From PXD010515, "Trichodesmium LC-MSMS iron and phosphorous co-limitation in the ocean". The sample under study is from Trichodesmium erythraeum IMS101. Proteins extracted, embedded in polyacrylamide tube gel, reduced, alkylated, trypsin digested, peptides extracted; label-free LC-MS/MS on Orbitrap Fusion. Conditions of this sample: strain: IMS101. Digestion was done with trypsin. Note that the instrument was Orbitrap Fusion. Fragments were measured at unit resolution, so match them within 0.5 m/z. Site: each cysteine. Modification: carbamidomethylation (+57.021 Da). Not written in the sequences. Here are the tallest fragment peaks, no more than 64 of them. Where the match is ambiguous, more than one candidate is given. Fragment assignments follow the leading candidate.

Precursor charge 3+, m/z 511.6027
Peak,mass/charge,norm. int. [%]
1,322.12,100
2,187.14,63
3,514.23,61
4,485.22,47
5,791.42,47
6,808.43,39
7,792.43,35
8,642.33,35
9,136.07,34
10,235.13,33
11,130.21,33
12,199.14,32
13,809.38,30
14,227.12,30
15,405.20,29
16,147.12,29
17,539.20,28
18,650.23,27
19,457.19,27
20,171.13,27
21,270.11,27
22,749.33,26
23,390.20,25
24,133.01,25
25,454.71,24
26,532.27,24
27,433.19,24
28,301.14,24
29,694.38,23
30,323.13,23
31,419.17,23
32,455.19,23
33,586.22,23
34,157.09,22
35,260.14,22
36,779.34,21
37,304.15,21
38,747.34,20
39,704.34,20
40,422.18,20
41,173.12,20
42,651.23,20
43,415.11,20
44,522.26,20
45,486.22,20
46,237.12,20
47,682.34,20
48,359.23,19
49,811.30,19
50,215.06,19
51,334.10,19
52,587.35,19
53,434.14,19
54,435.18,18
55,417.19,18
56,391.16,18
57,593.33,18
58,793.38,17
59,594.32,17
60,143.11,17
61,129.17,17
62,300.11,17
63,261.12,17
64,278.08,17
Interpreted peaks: 147.12 -> y1 +K | 260.14 -> y2 +I | 359.23 -> y3 +V | 522.26 -> y4 +Y | 593.33 -> y5 +A | 694.38 -> y6 +T | 791.42 -> y7 +P | 322.12 -> b3 +ALH | 485.22 -> b4 +Y | 304.15 -> b3-H2O | 157.09 -> a2 | 136.07 -> immonium Y | 486.22 -> b4 13C
Potential peptides:
1. ALHYPCPTAYVIK 0.99
Formula: C72H109N17O18S
Monoisotopic mass: 1531.7857 Da
Cleavages seen: 9 of 12
Order not fixed by the main ion series: A1-H3, P5-C6